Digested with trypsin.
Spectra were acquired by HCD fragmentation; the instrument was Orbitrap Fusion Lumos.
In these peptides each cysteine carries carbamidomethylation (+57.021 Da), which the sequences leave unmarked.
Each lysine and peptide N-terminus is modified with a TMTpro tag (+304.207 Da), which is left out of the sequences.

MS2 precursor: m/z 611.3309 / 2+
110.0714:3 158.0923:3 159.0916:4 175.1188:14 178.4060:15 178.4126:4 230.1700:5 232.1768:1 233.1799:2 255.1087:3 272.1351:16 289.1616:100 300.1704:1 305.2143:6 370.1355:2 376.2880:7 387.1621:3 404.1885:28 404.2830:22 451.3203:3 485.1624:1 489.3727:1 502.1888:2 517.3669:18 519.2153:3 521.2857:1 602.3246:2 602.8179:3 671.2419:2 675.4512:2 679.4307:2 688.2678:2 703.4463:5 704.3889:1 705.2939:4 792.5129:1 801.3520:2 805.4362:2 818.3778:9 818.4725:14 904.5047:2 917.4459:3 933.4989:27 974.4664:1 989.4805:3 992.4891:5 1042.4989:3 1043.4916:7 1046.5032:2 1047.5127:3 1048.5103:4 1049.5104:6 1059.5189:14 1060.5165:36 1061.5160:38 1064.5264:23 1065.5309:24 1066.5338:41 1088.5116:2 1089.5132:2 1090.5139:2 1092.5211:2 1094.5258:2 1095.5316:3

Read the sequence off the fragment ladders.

The precursor m/z of 611.3309 at charge 2+ translates to a neutral mass of 1220.647 Da.

Series: y; read from: C-terminus; start: water plus a proton (19.018):
y1 175.1188: +156.1010 = R
y2 289.1616: +114.0428 = N
y3 404.1885: +115.0269 = D
y4 519.2153: +115.0268 = D
y5 705.2939: +186.0786 = W
y6 818.3778: +113.0839 = L/I
From: last y ion; to: whole peptide (MH+); difference: 403.28 = V with the terminal +304.21

b series, read from the N-terminus, starting from a proton (1.007):
b1 404.2830: +403.2757 = V with the terminal +304.21
b2 517.3669: +113.0839 = L/I
b3 703.4463: +186.0794 = W
b4 818.4725: +115.0262 = D
b5 933.4989: +115.0264 = D
From the last b ion up to MH+ less water: 270.15 = a mass that would fit N + R

So the match is VLWDDNR, and its mass works out to 1220.647 Da. The steps do not tell L from I, so the letters chosen there are not shown by the ladders.

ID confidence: high
Fragment matches: 158.0923 [y1-NH3]; 159.0916 [immonium W]; 175.1188 [y1]; 272.1351 [y2-NH3]; 289.1616 [y2]; 300.1704 [int(LW)]; 305.2143 [tag ion]; 376.2880 [a1]; 387.1621 [y3-NH3]; 404.1885 [y3]; 404.2830 [b1]; 489.3727 [a2]; 502.1888 [y4-NH3]; 517.3669 [b2]; 519.2153 [y4]; 602.3246 [precursor-H2O++]; 602.8179 [precursor-NH3++]; 675.4512 [a3]; 688.2678 [y5-NH3]; 703.4463 [b3]; 705.2939 [y5]; 801.3520 [y6-NH3]; 818.3778 [y6]; 818.4725 [b4]; 933.4989 [b5]